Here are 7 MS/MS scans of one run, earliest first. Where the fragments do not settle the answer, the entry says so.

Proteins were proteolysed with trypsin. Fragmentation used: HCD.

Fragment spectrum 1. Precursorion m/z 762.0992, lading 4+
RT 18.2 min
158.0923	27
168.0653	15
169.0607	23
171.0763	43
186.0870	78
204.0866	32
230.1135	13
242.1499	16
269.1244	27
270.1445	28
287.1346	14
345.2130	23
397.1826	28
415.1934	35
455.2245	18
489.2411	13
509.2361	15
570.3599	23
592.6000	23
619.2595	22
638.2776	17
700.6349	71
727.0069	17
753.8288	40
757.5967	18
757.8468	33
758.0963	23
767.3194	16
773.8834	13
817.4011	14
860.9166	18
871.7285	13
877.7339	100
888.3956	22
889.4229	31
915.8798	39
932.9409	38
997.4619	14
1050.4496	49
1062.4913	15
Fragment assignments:
* 158.0923 = a2
* 169.0607 = b2-NH3
* 186.0870 = b2
* 230.1135 = int(TQ)
* 269.1244 = b3-H2O
* 287.1346 = b3
* 345.2130 = y3
* 397.1826 = b4-H2O
* 415.1934 = b4
* 509.2361 = int(PPNAE)
* 570.3599 = y5
* 638.2776 = int(PPNAEE)
* 757.5967 = p-H2O^4
* 757.8468 = p-NH3^4
* 758.0963 = p-NH3^4 M+1
* 773.8834 = y14^2
* 817.4011 = y15^2
* 860.9166 = y16^2
* 877.7339 = y25^3
* 889.4229 = y17^2
* 932.9409 = y18^2
* 997.4619 = y19^2
Match: NATQPPNAEEESGSSSASEEEDTKPKPTK (90%)
Calculated mass: 3044.3694 Da
Intensity explained: 56%

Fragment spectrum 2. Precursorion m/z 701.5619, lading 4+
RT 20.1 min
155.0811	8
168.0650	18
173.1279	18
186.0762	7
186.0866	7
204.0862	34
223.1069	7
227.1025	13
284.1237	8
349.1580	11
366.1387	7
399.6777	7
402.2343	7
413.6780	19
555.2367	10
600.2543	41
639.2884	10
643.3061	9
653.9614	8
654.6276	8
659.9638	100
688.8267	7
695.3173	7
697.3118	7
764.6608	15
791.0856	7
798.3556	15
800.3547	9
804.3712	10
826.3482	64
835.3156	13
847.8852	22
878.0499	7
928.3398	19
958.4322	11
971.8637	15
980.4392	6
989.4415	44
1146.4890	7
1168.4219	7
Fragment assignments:
* 155.0811 = int(PG)
* 227.1025 = int(PE)
* 284.1237 = int(EPG)
* 349.1580 = b6^2
* 413.6780 = b7^2
* 555.2367 = b10^2
* 600.2543 = b5
* 659.9638 = y19^3
* 688.8267 = y12^2
* 697.3118 = b6
* 798.3556 = a7
* 804.3712 = y15^2
* 826.3482 = b7
* 847.8852 = y16^2
* 989.4415 = y19^2
Match: RPAC[Carbamidomethyl]DPEPGESGSSSDEGC[Carbamidomethyl]TVVRPEK (90%)
Calculated mass: 2802.2185 Da
Intensity explained: 58%

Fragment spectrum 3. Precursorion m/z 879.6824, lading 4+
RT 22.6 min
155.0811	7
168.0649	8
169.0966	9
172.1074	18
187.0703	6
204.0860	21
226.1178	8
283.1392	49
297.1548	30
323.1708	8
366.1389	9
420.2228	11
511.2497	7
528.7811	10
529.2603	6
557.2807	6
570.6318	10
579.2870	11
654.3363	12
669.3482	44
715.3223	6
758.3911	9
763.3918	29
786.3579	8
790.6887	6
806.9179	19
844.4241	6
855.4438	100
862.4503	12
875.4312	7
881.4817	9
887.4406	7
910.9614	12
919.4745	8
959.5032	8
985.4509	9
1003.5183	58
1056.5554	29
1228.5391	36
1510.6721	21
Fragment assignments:
* 155.0811 = int(PG)
* 169.0966 = int(PA)
* 187.0703 = int(EG)
* 226.1178 = b3-H2O
* 283.1392 = int(PGQ)
* 297.1548 = int(QPA)
* 323.1708 = int(QPP)
* 420.2228 = int(QPPP)
* 511.2497 = b6-H2O
* 528.7811 = y9^2
* 529.2603 = b6
* 557.2807 = int(PPQPH)
* 570.6318 = y15^3
* 579.2870 = int(PPQQQ)
* 654.3363 = int(PPPQPH)
* 669.3482 = y18^3
* 715.3223 = b8
* 758.3911 = y13^2
* 763.3918 = y21^3
* 786.3579 = b9
* 806.9179 = y14^2
* 844.4241 = y24^3
* 855.4438 = y15^2
* 862.4503 = y7
* 910.9614 = y16-NH3^2
* 919.4745 = y16^2
* 959.5032 = y8
* 985.4509 = b11
* 1003.5183 = y18^2
* 1056.5554 = y9
* 1228.5391 = b14
* 1510.6721 = b17
Match: AATEGVGEAAQGGEPGQPAQPPPQPHPPPPQQQHK (90%)
Calculated mass: 3514.6978 Da
Intensity explained: 87%

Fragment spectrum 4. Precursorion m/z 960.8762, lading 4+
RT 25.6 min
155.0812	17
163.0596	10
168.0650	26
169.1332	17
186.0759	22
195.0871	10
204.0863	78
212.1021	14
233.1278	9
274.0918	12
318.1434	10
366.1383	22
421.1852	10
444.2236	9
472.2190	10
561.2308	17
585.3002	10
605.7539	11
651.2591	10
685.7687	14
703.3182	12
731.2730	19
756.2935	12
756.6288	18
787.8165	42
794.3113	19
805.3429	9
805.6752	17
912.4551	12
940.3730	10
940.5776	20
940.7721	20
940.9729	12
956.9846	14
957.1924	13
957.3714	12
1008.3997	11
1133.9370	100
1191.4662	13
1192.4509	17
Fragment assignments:
* 318.1434 = int(PGY)
* 561.2308 = int(PGYAGD)
* 651.2591 = b12^2
* 731.2730 = b13^2
* 756.2935 = y20^3
* 756.6288 = y20^3 M+1
* 787.8165 = b14^2
* 794.3113 = y6
* 1008.3997 = y8
* 1133.9370 = y20^2
Match: C[Carbamidomethyl]VHHGGSTFSC[Carbamidomethyl]AC[Carbamidomethyl]LPGYAGDGHQC[Carbamidomethyl]TDVDEC[Carbamidomethyl]SENR (60%); or something else (40%)

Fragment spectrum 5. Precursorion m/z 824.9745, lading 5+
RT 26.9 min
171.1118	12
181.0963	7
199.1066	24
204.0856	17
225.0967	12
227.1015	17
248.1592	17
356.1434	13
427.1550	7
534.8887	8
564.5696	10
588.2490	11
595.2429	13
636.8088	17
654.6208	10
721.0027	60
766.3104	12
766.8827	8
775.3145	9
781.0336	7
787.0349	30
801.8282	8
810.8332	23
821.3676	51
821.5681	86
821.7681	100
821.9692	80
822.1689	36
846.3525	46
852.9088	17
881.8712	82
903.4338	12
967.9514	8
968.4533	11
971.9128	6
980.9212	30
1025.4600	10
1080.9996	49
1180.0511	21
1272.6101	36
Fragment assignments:
* 171.1118 = int(PT-CO)
* 181.0963 = int(PT-H2O)
* 199.1066 = int(PT)
* 225.0967 = b2
* 227.1015 = int(PE)
* 248.1592 = y2
* 356.1434 = int(PEE)
* 427.1550 = b4
* 564.5696 = b17^3
* 588.2490 = b18^3
* 595.2429 = b6
* 636.8088 = y11^2
* 721.0027 = y19^3
* 766.3104 = b15-H2O^2
* 766.8827 = y13^2
* 775.3145 = b15^2
* 787.0349 = y21^3
* 801.8282 = b16-H2O^2
* 810.8332 = b16^2
* 821.3676 = p-H2O^5
* 821.5681 = p-NH3^5
* 821.7681 = p-NH3^5 M+1
* 821.9692 = p-NH3^5 M+2
* 822.1689 = p-NH3^5 M+3
* 846.3525 = b17^2
* 852.9088 = y15^2
* 881.8712 = b18^2
* 903.4338 = y16^2
* 967.9514 = y17^2
* 968.4533 = y17^2 M+1
* 971.9128 = b20-H2O^2
* 980.9212 = b20^2
* 1080.9996 = y19^2
* 1180.0511 = y21^2
* 1272.6101 = y11
Match: HSDSPAPSAEAHC[Carbamidomethyl]TTAAAPTPEETGDFLPSEQRPSQDTK (90%)
Calculated mass: 4119.8352 Da
Intensity explained: 95%

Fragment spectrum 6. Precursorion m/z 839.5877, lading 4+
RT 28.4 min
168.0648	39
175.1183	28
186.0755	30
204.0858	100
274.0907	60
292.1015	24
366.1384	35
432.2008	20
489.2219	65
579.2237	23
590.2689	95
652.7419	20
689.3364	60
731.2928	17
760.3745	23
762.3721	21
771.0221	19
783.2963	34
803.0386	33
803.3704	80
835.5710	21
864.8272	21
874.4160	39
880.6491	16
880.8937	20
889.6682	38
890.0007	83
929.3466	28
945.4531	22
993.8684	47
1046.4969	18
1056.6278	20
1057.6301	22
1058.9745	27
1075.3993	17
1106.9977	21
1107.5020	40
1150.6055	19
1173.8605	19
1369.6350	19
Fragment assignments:
* 175.1183 = y1
* 432.2008 = y3
* 489.2219 = y4
* 579.2237 = b10^2
* 590.2689 = y5
* 652.7419 = b11^2
* 689.3364 = y6
* 731.2928 = b6
* 760.3745 = y7
* 783.2963 = b13^2
* 864.8272 = b14^2
* 874.4160 = y8
* 889.6682 = b22^3
* 890.0007 = b22^3 M+1
* 929.3466 = b15^2
* 945.4531 = y9
* 993.8684 = b16^2
* 1046.4969 = y10
* 1075.3993 = b17^2
Match: RQDSEDHSSDM[Oxidation]FNYEEYC[Carbamidomethyl]TANAVTGPC[Carbamidomethyl]R (99%)
Calculated mass: 3354.3248 Da
Intensity explained: 50%

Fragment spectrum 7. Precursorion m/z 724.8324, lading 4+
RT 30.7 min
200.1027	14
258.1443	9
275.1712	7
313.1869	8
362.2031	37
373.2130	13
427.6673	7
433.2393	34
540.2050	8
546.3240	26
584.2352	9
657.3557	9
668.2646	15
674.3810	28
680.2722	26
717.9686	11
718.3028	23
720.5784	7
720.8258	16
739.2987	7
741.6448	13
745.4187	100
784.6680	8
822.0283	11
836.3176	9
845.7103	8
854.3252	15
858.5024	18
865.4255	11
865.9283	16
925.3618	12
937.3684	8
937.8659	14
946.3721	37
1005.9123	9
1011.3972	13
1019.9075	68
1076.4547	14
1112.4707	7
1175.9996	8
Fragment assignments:
* 200.1027 = int(QA)
* 258.1443 = y2-NH3
* 275.1712 = y2
* 313.1869 = int(IAQ)
* 362.2031 = y3
* 373.2130 = y7^2
* 427.6673 = b9^2
* 433.2393 = y4
* 540.2050 = b5
* 546.3240 = y5
* 584.2352 = b12^2
* 657.3557 = y6-NH3
* 668.2646 = b7
* 674.3810 = y6
* 680.2722 = b20^3
* 717.9686 = b21^3
* 718.3028 = b21^3 M+1
* 720.5784 = p-NH3^4
* 720.8258 = p-NH3^4 M+1
* 739.2987 = b8
* 741.6448 = b22^3
* 745.4187 = y7
* 822.0283 = b24^3
* 836.3176 = b9-H2O
* 845.7103 = b25^3
* 854.3252 = b9
* 858.5024 = y8
* 865.4255 = y16^2
* 865.9283 = y16^2 M+1
* 925.3618 = b10
* 937.3684 = b19-H2O^2
* 937.8659 = b19-NH3^2
* 946.3721 = b19^2
* 1011.3972 = b20-NH3^2
* 1019.9075 = b20^2
* 1076.4547 = b21^2
* 1175.9996 = b23^2
Match: EEHGSGAADANQAEGHESNFIAQLASQK (99%)
Calculated mass: 2895.3020 Da
Intensity explained: 97%